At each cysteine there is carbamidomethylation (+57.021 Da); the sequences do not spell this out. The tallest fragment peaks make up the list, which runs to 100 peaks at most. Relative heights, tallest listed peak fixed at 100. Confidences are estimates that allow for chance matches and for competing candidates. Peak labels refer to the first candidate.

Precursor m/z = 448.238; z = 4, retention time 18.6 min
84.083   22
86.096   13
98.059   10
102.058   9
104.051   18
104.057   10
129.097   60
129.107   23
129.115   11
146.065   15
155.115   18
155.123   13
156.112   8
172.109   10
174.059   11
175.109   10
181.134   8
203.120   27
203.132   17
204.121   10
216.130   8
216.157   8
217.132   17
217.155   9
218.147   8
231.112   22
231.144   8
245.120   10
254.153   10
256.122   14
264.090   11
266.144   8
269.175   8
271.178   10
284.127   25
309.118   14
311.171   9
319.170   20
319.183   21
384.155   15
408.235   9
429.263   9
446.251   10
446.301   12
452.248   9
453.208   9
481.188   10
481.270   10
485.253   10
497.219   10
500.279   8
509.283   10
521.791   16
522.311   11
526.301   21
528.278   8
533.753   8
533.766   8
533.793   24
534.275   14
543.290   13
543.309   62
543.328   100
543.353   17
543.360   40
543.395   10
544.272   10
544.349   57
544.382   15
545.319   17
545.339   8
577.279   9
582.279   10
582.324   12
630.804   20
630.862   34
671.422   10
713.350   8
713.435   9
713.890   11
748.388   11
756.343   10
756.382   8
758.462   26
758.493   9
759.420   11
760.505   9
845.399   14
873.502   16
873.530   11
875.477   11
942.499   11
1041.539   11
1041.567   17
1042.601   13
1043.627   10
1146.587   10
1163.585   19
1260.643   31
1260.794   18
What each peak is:
319.170: y3
756.382: y7
485.253: y9 2+
533.766: y10 2+
1163.585: y11
582.279: y11 2+
1260.643: y12
630.804: y12 2+
174.059: b1
1146.587: y11-NH3
384.155: b3-H2O
509.283: b9-NH3 2+
146.065: a1
84.083: K-NH3 immonium
104.051: M immonium
129.115: R immonium
Sequence: (+42.01)-MEVKPPPGRPQPDSGR
Estimated confidence: 90%
Molecular formula: C76H124N24O24S | Backbone bonds with an ion: 7 of 15 | Order taken from the database: E2-K4, G8-R9, P10-D13, S14-R16

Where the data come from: Experimental condition: run type: fraction series; organism: Homo sapiens; strain: HEK293T; material: cells; extract: TrypN digest, SCX salt gradient fractionation; fraction: SCX fraction 28. Cleaved with trypsin. Recorded on Orbitrap Fusion Lumos.